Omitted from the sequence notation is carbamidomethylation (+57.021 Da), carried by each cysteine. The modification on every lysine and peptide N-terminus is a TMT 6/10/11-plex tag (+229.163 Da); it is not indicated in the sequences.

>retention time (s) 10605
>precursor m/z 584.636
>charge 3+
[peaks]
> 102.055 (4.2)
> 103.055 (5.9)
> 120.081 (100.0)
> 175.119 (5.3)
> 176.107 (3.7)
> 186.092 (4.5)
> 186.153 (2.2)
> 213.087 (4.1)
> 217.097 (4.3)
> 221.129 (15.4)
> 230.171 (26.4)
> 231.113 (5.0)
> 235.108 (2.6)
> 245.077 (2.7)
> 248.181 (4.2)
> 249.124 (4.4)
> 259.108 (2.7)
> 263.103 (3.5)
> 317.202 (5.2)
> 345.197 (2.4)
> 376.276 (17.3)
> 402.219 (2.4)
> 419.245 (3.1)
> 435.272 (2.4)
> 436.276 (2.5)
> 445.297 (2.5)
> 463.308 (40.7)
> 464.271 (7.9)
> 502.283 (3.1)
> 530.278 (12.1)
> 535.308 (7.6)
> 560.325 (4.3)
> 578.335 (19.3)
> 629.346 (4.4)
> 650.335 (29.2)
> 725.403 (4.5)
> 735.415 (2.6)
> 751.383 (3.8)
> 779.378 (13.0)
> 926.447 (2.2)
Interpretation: SFADEFTFDSK (confidence 99%)
Mods: only the fixed ones | Formula: C75[13C]8H120N14[15N]2O25 | Theoretical neutral mass: 1750.8820 Da | Bonds covered: 10 of 10 | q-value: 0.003 | Protein match: Light harvesting protein (Lhcf21_1, R1CGG7) | Protein positions: 2-12 | Protein's organism: Emiliania huxleyi | Precursor neutral mass: 1750.886 Da | Residues the ladder does not order: none
Labelled peaks:
ion	m/z
imm. F	120.081
y2	463.308
b4	650.335
whole tag	230.171
y3	578.335
y1	376.276
int. FT-CO	221.129
b5	779.378
b2	464.271
b3	535.308
b1	317.202
int. FT-H2O	231.113
y4	725.403
int. FT	249.124
y3-H2O	560.325
imm. E	102.055
a5	751.383
int. FD	263.103
int. DE	245.077
int. FD-CO	235.108
a2	436.276
y2-H2O	445.297
b6	926.447

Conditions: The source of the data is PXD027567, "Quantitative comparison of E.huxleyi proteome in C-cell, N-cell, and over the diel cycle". The sample is from Emiliania huxleyi. Quantitative TMT proteomics of whole-cell Emiliania huxleyi proteome over a 24 hour light/dark cycle, and comparing calcifying C-cells with non-calcifying N-cells. The design samples time points across the diel cycle. Digestion enzyme: trypsin. Acquired on Q Exactive HF with HCD.